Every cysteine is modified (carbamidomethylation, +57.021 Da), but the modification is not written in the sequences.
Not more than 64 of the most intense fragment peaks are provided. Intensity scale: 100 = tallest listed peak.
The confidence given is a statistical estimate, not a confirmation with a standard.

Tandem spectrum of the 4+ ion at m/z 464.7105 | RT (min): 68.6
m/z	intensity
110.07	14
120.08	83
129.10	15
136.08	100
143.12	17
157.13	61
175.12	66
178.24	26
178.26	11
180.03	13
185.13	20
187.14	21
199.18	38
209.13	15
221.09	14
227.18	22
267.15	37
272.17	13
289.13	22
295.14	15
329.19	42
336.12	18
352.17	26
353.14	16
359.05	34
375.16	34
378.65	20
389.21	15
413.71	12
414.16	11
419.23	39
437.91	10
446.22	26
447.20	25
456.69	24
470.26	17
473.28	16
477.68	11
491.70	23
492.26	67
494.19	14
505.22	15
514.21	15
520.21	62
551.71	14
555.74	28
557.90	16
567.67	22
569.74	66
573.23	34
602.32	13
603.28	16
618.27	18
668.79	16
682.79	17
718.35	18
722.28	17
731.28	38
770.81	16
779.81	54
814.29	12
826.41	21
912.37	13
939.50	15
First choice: unassigned
Precursor neutral mass: 1854.813 Da

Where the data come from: Sample organism: Moorella thermoacetica ATCC 39073. The sample: strain: ATCC 39073. For digestion, trypsin was used. Fragment spectra were generated by HCD and measured on Orbitrap Fusion Lumos.